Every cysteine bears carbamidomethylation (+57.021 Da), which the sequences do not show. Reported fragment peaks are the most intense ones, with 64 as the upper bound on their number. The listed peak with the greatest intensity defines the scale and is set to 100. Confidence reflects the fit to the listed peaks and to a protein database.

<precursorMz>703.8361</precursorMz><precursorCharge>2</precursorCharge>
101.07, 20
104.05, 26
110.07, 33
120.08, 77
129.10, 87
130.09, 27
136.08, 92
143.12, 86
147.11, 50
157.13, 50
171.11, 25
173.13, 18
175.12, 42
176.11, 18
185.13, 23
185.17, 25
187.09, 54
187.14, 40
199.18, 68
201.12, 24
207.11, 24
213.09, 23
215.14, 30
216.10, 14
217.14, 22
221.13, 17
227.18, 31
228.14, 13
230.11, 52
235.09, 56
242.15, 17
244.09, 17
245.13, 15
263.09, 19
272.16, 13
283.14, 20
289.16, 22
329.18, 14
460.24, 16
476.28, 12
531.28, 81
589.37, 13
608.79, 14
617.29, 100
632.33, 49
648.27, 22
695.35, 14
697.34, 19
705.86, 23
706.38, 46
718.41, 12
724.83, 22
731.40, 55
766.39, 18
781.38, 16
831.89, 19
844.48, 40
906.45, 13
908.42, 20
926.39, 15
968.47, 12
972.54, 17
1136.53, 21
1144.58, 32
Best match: MMGDGAIVTPSEAK, probability 0.99
Modified residues: none
Formula: C58H99N15O21S2
Precursor mass error: -0.3 ppm
Backbone bonds with an ion: 7 of 13
Precursor neutral mass: 1405.658 Da
Order not shown by the fragments: G3-D4, G5-A6, P10-A13
Peaks accounted for: 104.05 is imm M, 129.10 is y1-18, 130.09 is y1-17, 147.11 is y1, 201.12 is y2-17, 235.09 is a2, 242.15 is int(GAI), 244.09 is int(DGA), 263.09 is b2, 329.18 is y3-18, 531.28 is y5, 632.33 is y6, 731.40 is y7, 844.48 is y8, 972.54 is y10, 1144.58 is y12

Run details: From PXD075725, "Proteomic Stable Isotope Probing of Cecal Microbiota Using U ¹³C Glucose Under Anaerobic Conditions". Sample conditions: organism: mouse cecal microbiota; treatment: 100% U-13C glucose labelling; medium: deoxygenated M9 medium with 0.3 g/L sodium thioglycolate; setting: anaerobic incubation. The proteins underwent trypsin digestion. Fragmentation was carried out by HCD, with Orbitrap Fusion Lumos as the instrument.